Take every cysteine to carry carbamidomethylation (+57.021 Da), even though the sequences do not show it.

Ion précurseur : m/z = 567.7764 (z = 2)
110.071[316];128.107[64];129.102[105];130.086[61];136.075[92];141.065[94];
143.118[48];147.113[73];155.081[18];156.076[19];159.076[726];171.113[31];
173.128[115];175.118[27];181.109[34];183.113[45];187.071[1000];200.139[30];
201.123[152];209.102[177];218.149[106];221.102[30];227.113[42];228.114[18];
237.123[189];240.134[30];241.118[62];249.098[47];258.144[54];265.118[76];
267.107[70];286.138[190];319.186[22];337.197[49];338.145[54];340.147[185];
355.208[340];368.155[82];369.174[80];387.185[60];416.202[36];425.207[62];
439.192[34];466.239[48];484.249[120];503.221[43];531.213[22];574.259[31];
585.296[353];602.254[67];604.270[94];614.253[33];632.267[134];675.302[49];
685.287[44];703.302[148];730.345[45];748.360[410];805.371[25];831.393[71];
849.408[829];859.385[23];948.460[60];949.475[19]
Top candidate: DAVTYTEHAK - 99%
Modified residues: none | Elemental formula: C49H75N13O18 | Monoisotopic mass: 1133.5353 Da | Mass error: +2.6 ppm | Explained intensity: 80% | Source protein: Histone H4 (DASC09_001560, A0AAV5QDU9) | Protein positions: 69-78 | Observed mass: 1133.538 Da
Ions assigned:
110.071[316] (Imm-H);128.107[64] (unknown);129.102[105] (y1-H2O);130.086[61] (y1-NH3);136.075[92] (Imm-Y);141.065[94] (unknown);
143.118[48] (AV-CO internal);147.113[73] (y1);155.081[18] (unknown);156.076[19] (unknown);159.076[726] (a2);171.113[31] (AV internal);
173.128[115] (unknown);175.118[27] (unknown);181.109[34] (HA-CO internal);183.113[45] (unknown);187.071[1000] (b2);200.139[30] (y2-H2O);
201.123[152] (y2-NH3);209.102[177] (HA internal);218.149[106] (y2);221.102[30] (unknown);227.113[42] (unknown);228.114[18] (unknown);
237.123[189] (TY-CO internal);240.134[30] (unknown);241.118[62] (unknown);249.098[47] (EH-H2O internal);258.144[54] (a3);265.118[76] (TY internal);
267.107[70] (EH internal);286.138[190] (b3);319.186[22] (unknown);337.197[49] (y3-H2O);338.145[54] (EHA internal);340.147[185] (unknown);
355.208[340] (y3);368.155[82] (TEH internal);369.174[80] (b4-H2O);387.185[60] (b4);416.202[36] (y7-H2O++);425.207[62] (y7++);
439.192[34] (TEHA internal);466.239[48] (y4-H2O);484.249[120] (y4);503.221[43] (unknown);531.213[22] (unknown);574.259[31] (unknown);
585.296[353] (y5);602.254[67] (unknown);604.270[94] (unknown);614.253[33] (unknown);632.267[134] (unknown);675.302[49] (unknown);
685.287[44] (unknown);703.302[148] (unknown);730.345[45] (y6-H2O);748.360[410] (y6);805.371[25] (unknown);831.393[71] (y7-H2O);
849.408[829] (y7);859.385[23] (unknown);948.460[60] (unknown);949.475[19] (unknown)

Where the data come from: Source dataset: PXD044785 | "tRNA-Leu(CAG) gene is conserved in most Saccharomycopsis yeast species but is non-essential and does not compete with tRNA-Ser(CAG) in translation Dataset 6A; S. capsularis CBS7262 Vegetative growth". Sample from Saccharomycopsis capsularis. The study asks whether the conserved tRNA-Leu(CAG) gene in Saccharomycopsis yeasts causes CUG codons to be translated as leucine, particularly during sporulation. This dataset profiles the proteome of vegetatively grown S. capsularis CBS7262. One sample was analysed as a fractionated digest and as a whole cell lysate, to check CUG codon translation by mass spectrometry. Recorded for this sample: strain: CBS7262; material: cells; time: vegetative growth, 3 days; medium: YPD agar. The sample was digested using trypsin. Measured on Q Exactive. Processing: isotope clusters collapsed and converted to charge 1; other peaks left as measured.